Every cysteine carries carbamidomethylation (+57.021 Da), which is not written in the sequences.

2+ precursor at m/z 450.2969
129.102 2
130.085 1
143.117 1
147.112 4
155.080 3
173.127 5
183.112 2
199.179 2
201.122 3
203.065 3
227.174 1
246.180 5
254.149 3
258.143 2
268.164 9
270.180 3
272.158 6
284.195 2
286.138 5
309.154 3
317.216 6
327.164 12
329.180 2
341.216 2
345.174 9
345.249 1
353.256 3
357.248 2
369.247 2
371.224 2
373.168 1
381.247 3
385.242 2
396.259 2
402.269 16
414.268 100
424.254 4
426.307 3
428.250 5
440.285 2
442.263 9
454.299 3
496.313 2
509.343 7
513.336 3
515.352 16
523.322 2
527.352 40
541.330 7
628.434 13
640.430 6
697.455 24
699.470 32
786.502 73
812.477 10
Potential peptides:
#1 ISALIGVVK	confident
From protein: Adenylosuccinate synthetase (PPAR00522_LOCUS1097, A0A7S0UPU2)
Position in protein: 307-315
Neutral mass: 898.579 Da
Peak annotations: 147.11 y1+, 246.18 y2+, 345.25 y3+, 402.27 y4+, 515.35 y5+, 628.43 y6+, 699.47 y7+, 786.50 y8+, 201.12 b2+, 272.16 b3+, 385.24 b4+, 129.10 y1-H2O+, 130.09 y1-NH3+, 183.11 b2-H2O+, 254.15 b3-H2O+, 173.13 a2+, 357.25 a4+, 270.18 int. IGV, 284.20 int. LIG, 369.25 int. IGVV

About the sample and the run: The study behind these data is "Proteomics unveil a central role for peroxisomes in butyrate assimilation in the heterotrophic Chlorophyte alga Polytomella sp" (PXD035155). This one is from Polytomella sp. SAG 198.80. Proteins were proteolysed with trypsin. The mass spectrometer was Q Exactive HF.